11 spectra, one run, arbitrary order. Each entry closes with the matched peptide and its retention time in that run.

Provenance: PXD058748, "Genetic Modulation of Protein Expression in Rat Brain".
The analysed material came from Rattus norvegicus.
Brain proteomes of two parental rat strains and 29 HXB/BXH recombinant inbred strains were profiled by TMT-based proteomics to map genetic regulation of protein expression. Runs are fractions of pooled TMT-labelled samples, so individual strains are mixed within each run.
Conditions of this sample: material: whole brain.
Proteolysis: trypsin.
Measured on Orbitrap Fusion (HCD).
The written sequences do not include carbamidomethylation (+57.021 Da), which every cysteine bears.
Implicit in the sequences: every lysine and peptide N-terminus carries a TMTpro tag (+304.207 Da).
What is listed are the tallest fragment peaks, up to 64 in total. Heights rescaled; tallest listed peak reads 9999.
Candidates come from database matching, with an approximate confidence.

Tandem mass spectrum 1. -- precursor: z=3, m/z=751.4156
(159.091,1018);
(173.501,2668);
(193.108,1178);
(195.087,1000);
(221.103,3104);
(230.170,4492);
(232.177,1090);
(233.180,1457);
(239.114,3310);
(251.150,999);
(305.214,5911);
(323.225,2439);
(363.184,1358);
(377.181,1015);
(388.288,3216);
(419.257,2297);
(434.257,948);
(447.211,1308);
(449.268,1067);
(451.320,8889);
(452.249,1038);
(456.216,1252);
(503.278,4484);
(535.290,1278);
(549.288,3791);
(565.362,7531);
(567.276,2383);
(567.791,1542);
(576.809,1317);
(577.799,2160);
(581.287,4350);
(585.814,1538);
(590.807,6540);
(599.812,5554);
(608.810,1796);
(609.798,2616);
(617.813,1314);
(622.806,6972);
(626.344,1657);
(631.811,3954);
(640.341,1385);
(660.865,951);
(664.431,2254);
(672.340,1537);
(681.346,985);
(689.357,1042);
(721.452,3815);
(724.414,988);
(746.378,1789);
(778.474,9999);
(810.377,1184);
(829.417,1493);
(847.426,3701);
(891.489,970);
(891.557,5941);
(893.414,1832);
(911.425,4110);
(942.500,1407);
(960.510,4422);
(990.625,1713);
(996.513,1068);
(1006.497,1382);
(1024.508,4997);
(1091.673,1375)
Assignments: 451.320 (y1) | 565.362 (y2) | 664.431 (y3) | 721.452 (y4) | 778.474 (y5) | 891.557 (y6) | 990.625 (y7) | 1091.673 (y8) | 452.249 (b1) | 567.276 (b2) | 810.377 (b4) | 911.425 (b5) | 1024.508 (b6) | 581.287 (b7^2+) | 631.811 (b8^2+) | 681.346 (b9^2+) | 503.278 (b2-CH4SO) | 689.357 (b3-CH4SO) | 746.378 (b4-CH4SO) | 847.426 (b5-CH4SO) | 893.414 (b5-H2O) | 960.510 (b6-CH4SO) | 1006.497 (b6-H2O) | 622.806 (b8-H2O^2+) | 672.340 (b9-H2O^2+) | 996.513 (a6) | 221.103 (int. HT-H2O) | 239.114 (int. HT) | 251.150 (int. LH) | 159.091 (immonium W) | 305.214 (whole tag)
Peptide matches:
* M(ox)DWGTLHTVIGGVNK, almost certain, 99%
Retention time: 76.2 min

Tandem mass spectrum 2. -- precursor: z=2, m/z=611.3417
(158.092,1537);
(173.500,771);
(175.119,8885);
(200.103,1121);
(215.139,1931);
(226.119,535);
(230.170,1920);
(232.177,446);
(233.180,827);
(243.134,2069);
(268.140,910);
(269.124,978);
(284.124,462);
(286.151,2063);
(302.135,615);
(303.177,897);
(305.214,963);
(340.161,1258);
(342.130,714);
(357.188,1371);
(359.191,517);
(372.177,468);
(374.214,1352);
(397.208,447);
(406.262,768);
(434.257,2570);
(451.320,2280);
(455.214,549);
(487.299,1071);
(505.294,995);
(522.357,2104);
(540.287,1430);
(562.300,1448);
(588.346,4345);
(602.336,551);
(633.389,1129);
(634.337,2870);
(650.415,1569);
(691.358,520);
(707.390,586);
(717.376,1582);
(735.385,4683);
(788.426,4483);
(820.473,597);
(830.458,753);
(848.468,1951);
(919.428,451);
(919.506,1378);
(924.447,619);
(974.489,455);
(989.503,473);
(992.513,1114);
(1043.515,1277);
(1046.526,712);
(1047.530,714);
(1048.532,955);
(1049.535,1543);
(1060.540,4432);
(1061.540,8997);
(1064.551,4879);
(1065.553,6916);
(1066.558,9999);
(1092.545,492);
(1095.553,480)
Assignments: 175.119 (y1) | 303.177 (y2) | 374.214 (y3) | 487.299 (y4) | 588.346 (y5) | 788.426 (y7) | 434.257 (b1) | 505.294 (b2) | 634.337 (b3) | 735.385 (b4) | 848.468 (b5) | 919.506 (b6) | 158.092 (y1-NH3) | 286.151 (y2-NH3) | 357.188 (y3-NH3) | 830.458 (b5-H2O) | 406.262 (a1) | 707.390 (a4) | 820.473 (a5) | 602.336 (precursor-H2O^2+) | 284.124 (int. AET-H2O) | 302.135 (int. AET) | 305.214 (whole tag)
Peptide matches:
* EAETLAQR, almost certain, 99%
Retention time: 18.2 min

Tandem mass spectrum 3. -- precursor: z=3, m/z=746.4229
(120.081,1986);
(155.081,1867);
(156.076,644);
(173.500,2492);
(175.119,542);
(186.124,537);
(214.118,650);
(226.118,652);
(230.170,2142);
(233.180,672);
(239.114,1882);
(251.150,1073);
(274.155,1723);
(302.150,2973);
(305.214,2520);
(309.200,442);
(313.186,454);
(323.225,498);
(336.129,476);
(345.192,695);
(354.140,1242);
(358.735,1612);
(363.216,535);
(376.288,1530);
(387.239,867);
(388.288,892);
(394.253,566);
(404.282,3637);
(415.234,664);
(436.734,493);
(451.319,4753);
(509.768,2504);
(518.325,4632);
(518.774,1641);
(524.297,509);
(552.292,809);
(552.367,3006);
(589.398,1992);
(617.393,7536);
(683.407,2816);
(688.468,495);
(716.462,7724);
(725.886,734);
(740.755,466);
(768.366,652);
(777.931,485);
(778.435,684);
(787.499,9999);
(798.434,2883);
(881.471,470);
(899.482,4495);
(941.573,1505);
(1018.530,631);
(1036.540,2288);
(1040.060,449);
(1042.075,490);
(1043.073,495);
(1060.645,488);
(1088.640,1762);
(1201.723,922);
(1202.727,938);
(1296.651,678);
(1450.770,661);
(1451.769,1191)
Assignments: 451.319 (y1) | 552.367 (y2) | 683.407 (y3) | 798.434 (y4) | 899.482 (y5) | 1036.540 (y6) | 518.774 (y6^2+) | 1450.770 (y10) | 725.886 (y10^2+) | 404.282 (b1) | 518.325 (b2) | 617.393 (b3) | 716.462 (b4) | 787.499 (b5) | 941.573 (b7) | 1088.640 (b8) | 1201.723 (b9) | 777.931 (b12^2+) | 881.471 (y5-H2O) | 1018.530 (y6-H2O) | 509.768 (y6-H2O^2+) | 376.288 (a1) | 589.398 (a3) | 688.468 (a4) | 1060.645 (a8) | 740.755 (precursor-NH3^3+) | 155.081 (int. PG) | 186.124 (int. NV-CO) | 214.118 (int. NV) | 226.118 (int. APG) | 239.114 (int. HT) | 251.150 (int. IH) | 302.150 (int. PGF) | 313.186 (int. NVV) | 336.129 (int. HTD-H2O) | 354.140 (int. HTD) | 415.234 (int. PGFI) | 552.292 (int. PGFIH) | 120.081 (immonium F) | 305.214 (whole tag) | 778.435 (b12^2+ iso1) | 1202.727 (b9 iso1)
Peptide matches:
* VNVVAPGFIHTDMTK, almost certain, 99%
Retention time: 81.7 min

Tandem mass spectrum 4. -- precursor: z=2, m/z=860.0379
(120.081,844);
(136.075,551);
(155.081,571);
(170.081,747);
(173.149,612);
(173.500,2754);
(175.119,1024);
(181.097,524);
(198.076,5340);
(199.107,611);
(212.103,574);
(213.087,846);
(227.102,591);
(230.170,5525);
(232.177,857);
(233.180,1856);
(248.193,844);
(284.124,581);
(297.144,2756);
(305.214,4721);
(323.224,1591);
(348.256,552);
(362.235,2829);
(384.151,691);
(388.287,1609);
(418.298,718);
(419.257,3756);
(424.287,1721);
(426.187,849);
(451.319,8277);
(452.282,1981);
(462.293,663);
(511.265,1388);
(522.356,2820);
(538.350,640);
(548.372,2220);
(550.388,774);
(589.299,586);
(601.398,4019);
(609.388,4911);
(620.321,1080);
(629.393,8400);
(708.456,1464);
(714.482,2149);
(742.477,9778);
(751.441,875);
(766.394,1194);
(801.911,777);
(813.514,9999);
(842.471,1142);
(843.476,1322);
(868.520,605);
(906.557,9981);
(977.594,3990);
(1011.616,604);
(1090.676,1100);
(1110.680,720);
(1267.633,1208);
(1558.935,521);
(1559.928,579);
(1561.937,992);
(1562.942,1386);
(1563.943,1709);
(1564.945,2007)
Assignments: 451.319 (y1) | 522.356 (y2) | 609.388 (y3) | 708.456 (y4) | 906.557 (y6) | 977.594 (y7) | 1090.676 (y8) | 362.235 (b1) | 419.257 (b2) | 629.393 (b4) | 742.477 (b5) | 813.514 (b6) | 1011.616 (b8) | 1110.680 (b9) | 601.398 (a4) | 714.482 (a5) | 155.081 (int. GP) | 181.097 (int. PT-H2O) | 199.107 (int. PT) | 305.214 (whole tag)
Peptide matches:
* GGPLLAPTVSAK, almost certain, 99%
Retention time: 63.9 min

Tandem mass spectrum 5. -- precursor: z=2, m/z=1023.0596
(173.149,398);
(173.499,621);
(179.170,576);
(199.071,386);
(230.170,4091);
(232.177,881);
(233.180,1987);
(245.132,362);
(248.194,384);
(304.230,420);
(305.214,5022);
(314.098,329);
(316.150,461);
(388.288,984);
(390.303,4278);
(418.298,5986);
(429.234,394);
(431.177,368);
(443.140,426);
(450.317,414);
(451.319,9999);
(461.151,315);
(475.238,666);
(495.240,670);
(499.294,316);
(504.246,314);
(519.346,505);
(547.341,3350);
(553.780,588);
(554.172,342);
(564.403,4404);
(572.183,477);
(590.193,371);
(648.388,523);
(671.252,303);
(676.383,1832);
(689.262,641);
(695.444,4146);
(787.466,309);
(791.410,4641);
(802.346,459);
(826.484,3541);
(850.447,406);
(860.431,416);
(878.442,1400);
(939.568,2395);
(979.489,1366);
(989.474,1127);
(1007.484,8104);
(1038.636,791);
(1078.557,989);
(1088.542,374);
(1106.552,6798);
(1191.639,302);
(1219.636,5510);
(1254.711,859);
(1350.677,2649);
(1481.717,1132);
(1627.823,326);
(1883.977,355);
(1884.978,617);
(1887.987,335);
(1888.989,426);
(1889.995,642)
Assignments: 451.319 (y1) | 564.403 (y2) | 695.444 (y3) | 826.484 (y4) | 939.568 (y5) | 1038.636 (y6) | 1254.711 (y8) | 1627.823 (y11) | 418.298 (b1) | 547.341 (b2) | 676.383 (b3) | 791.410 (b4) | 878.442 (b5) | 1007.484 (b6) | 1106.552 (b7) | 1219.636 (b8) | 1350.677 (b9) | 1481.717 (b10) | 860.431 (b5-H2O) | 989.474 (b6-H2O) | 1088.542 (b7-H2O) | 390.303 (a1) | 519.346 (a2) | 648.388 (a3) | 850.447 (a5) | 979.489 (a6) | 1078.557 (a7) | 1191.639 (a8) | 245.132 (int. LM) | 316.150 (int. SEV) | 429.234 (int. SEVL) | 431.177 (int. DSEV) | 461.151 (int. EEDS) | 475.238 (int. VLMM) | 305.214 (whole tag)
Peptide matches:
* IEEDSEVLMMIK, almost certain, 99%
Retention time: 94.1 min

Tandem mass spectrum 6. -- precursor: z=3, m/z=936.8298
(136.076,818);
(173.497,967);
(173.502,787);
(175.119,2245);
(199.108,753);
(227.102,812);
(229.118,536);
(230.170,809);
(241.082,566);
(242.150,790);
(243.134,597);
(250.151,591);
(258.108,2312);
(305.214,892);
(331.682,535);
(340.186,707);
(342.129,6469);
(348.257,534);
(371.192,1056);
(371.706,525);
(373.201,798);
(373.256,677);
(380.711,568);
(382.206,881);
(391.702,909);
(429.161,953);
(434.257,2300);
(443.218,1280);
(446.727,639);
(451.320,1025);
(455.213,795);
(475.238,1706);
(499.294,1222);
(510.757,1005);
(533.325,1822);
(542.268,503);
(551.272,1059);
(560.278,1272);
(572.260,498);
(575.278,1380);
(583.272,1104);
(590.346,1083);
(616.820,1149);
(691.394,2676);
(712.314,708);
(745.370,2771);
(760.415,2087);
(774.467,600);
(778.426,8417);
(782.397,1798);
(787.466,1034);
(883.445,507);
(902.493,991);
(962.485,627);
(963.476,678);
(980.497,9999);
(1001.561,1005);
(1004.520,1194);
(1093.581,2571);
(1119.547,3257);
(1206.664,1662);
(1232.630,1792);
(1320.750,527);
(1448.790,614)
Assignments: 175.119 (y1) | 443.218 (y3) | 572.260 (y4) | 782.397 (y6) | 391.702 (y6^2+) | 883.445 (y7) | 980.497 (y8) | 1093.581 (y9) | 1206.664 (y10) | 1448.790 (y12) | 434.257 (b1) | 533.325 (b2) | 590.346 (b3) | 691.394 (b4) | 778.426 (b5) | 1004.520 (b7) | 1119.547 (b8) | 1232.630 (b9) | 962.485 (y8-H2O) | 963.476 (y8-NH3) | 760.415 (b5-H2O) | 199.108 (int. PT) | 227.102 (int. PE) | 229.118 (int. DL) | 242.150 (int. LQ) | 243.134 (int. EL) | 258.108 (int. QE) | 340.186 (int. PLE) | 342.129 (int. PED) | 371.192 (int. LQE) | 429.161 (int. SPED) | 455.213 (int. PEDL) | 583.272 (int. PEDLQ) | 712.314 (int. PEDLQE) | 305.214 (whole tag)
Peptide matches:
* EVGTSPEDLQELLLPTPLEMHR, almost certain, 99%
Retention time: 95.1 min

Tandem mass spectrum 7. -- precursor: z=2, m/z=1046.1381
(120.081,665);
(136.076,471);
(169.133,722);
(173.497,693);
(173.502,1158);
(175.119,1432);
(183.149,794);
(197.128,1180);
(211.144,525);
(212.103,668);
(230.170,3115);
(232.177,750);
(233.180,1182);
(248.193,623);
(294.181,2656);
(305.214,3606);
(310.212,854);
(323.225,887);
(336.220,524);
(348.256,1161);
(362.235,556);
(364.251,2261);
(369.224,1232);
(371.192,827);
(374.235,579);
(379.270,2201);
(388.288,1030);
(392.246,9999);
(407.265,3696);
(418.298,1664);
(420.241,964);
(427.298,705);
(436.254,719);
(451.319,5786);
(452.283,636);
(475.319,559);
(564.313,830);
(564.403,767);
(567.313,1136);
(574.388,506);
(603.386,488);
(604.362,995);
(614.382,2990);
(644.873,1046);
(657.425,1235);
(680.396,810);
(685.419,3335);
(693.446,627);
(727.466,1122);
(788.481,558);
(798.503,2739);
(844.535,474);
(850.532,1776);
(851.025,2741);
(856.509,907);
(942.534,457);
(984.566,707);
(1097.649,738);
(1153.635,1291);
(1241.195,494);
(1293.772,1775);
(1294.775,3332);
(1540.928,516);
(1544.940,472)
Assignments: 451.319 (y1) | 614.382 (y2) | 727.466 (y3) | 856.509 (y4) | 984.566 (y5) | 1097.649 (y6) | 1293.772 (y8) | 392.246 (b1) | 685.419 (b4) | 798.503 (b5) | 364.251 (a1) | 657.425 (a4) | 294.181 (int. PPV) | 310.212 (int. PVI) | 371.192 (int. LQE) | 407.265 (int. PPVI) | 567.313 (int. PVLQE) | 603.386 (int. PPVIPV) | 680.396 (int. PVLQEI) | 136.076 (immonium Y) | 305.214 (whole tag)
Peptide matches:
* SPPVIPVLQEIYK, almost certain, 99%
Retention time: 96.4 min

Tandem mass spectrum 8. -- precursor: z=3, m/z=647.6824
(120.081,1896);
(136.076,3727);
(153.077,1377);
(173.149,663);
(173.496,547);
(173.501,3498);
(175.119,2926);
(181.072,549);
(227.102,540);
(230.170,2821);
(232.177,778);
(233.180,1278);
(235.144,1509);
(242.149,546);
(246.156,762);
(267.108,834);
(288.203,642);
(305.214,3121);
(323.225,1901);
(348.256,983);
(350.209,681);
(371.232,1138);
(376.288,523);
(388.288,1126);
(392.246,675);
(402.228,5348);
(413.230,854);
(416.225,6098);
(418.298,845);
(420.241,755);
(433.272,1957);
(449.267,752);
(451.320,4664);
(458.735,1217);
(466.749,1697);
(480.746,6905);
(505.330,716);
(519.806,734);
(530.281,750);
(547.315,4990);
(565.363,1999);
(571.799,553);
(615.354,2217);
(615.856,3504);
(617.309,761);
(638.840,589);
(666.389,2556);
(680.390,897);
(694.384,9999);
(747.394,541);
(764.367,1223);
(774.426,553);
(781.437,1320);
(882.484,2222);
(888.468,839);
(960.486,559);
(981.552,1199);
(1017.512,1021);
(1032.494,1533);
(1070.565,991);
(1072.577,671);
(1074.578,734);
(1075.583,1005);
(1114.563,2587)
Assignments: 451.320 (y1) | 565.363 (y2) | 680.390 (y3) | 781.437 (y4) | 882.484 (y5) | 981.552 (y6) | 433.272 (b2) | 547.315 (b3) | 694.384 (b4) | 416.225 (b5^2+) | 960.486 (b6) | 480.746 (b6^2+) | 530.281 (b7^2+) | 571.799 (b8-H2O^2+) | 666.389 (a4) | 267.108 (int. HE) | 120.081 (immonium F) | 305.214 (whole tag)
Peptide matches:
* GANFHEVTTDNK, almost certain, 99%
Retention time: 29.0 min

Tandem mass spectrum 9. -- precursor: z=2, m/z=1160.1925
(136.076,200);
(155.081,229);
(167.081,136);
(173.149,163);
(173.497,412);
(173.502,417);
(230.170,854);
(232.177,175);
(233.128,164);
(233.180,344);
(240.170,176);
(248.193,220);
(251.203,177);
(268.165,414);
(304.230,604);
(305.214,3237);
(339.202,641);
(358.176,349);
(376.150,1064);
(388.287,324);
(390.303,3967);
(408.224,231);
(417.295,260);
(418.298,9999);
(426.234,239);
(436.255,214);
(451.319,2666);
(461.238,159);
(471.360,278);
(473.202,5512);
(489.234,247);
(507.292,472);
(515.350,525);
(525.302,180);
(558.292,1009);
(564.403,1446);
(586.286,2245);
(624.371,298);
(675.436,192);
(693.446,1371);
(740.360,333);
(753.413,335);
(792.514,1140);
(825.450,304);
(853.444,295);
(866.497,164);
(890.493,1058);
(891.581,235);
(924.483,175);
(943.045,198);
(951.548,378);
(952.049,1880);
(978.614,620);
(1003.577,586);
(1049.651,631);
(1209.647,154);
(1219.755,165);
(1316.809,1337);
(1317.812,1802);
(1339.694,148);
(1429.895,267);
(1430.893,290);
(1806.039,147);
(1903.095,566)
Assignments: 451.319 (y1) | 564.403 (y2) | 693.446 (y3) | 792.514 (y4) | 891.581 (y5) | 978.614 (y6) | 1049.651 (y7) | 1219.755 (y9) | 1316.809 (y10) | 1429.895 (y11) | 951.548 (y15^2+) | 418.298 (b1) | 515.350 (b2) | 890.493 (b5) | 1003.577 (b6) | 675.436 (y3-H2O) | 390.303 (a1) | 155.081 (int. PG) | 268.165 (int. IPG) | 339.202 (int. PGIA) | 358.176 (int. PPY) | 376.150 (int. PYD) | 426.234 (int. PGIAS) | 473.202 (int. PPYD) | 489.234 (int. PYDI) | 525.302 (int. PGIASV) | 586.286 (int. PPYDI) | 136.076 (immonium Y) | 305.214 (whole tag) | 1317.812 (y10 iso1) | 1430.893 (y11 iso1)
Peptide matches:
* LPPYDIPGIASVVELK, almost certain, 99%
Retention time: 98.5 min

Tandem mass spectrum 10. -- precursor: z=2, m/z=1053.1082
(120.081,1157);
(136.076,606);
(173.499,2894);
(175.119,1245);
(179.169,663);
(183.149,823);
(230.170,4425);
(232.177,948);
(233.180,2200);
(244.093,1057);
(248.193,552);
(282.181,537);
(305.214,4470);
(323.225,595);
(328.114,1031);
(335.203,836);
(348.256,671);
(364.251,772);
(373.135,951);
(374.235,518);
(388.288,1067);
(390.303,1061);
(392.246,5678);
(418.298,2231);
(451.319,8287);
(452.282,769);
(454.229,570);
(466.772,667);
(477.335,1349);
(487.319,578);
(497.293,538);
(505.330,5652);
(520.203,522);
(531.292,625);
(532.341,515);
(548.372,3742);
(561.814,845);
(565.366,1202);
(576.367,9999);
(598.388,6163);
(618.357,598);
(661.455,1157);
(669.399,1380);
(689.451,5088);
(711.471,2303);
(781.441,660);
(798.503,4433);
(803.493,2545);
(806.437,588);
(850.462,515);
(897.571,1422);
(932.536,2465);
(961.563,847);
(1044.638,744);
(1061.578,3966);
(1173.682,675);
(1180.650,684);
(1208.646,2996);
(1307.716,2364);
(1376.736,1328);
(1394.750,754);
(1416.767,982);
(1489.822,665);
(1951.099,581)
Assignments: 451.319 (y1) | 598.388 (y2) | 711.471 (y3) | 798.503 (y4) | 897.571 (y5) | 1044.638 (y6) | 1173.682 (y7) | 1416.767 (y9) | 392.246 (b1) | 505.330 (b2) | 576.367 (b3) | 689.451 (b4) | 803.493 (b5) | 932.536 (b6) | 1061.578 (b7) | 1208.646 (b8) | 1307.716 (b9) | 1394.750 (b10) | 487.319 (b2-H2O) | 1376.736 (b10-H2O) | 1489.822 (b11-H2O) | 364.251 (a1) | 477.335 (a2) | 548.372 (a3) | 661.455 (a4) | 1180.650 (a8) | 244.093 (int. NE) | 373.135 (int. NEE) | 520.203 (int. NEEF) | 120.081 (immonium F) | 305.214 (whole tag)
Peptide matches:
* SLAINEEFVSIFK, almost certain, 99%
Retention time: 97.7 min

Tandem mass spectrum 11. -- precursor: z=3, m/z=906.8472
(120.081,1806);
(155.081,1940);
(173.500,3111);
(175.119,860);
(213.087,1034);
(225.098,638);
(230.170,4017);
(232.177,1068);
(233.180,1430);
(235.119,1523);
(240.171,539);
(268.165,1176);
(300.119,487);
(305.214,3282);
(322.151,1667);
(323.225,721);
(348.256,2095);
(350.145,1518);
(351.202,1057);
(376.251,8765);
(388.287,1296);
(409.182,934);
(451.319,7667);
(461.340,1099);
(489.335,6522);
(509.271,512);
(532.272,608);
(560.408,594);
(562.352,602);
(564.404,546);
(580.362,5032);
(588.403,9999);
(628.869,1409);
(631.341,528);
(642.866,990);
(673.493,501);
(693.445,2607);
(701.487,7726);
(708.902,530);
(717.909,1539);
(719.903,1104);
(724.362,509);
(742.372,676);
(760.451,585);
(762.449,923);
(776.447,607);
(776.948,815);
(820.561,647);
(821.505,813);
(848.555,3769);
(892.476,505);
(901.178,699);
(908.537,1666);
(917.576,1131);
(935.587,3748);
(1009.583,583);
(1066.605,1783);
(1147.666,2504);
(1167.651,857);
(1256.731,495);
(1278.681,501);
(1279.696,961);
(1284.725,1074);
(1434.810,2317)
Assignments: 451.319 (y1) | 580.362 (y2) | 693.445 (y3) | 821.505 (y4) | 908.537 (y5) | 1009.583 (y6) | 1066.605 (y7) | 1167.651 (y8) | 1434.810 (y11) | 717.909 (y11^2+) | 892.476 (y14^2+) | 376.251 (b1) | 489.335 (b2) | 588.403 (b3) | 701.487 (b4) | 848.555 (b5) | 935.587 (b6) | 1147.666 (b8) | 1284.725 (b9) | 642.866 (b9^2+) | 719.903 (b11^2+) | 776.447 (b12^2+) | 562.352 (y2-H2O) | 708.902 (y11-H2O^2+) | 917.576 (b6-H2O) | 348.256 (a1) | 461.340 (a2) | 560.408 (a3) | 673.493 (a4) | 820.561 (a5) | 1256.731 (a9) | 901.178 (precursor-NH3^3+) | 155.081 (int. PG) | 213.087 (int. PD) | 235.119 (int. HP) | 268.165 (int. PGL) | 300.119 (int. SPD) | 350.145 (int. PDH) | 120.081 (immonium F) | 305.214 (whole tag) | 776.948 (b12^2+ iso1)
Peptide matches:
* AIVLFSPDHPGLTGTSQIEK, almost certain, 99%
Retention time: 89.4 min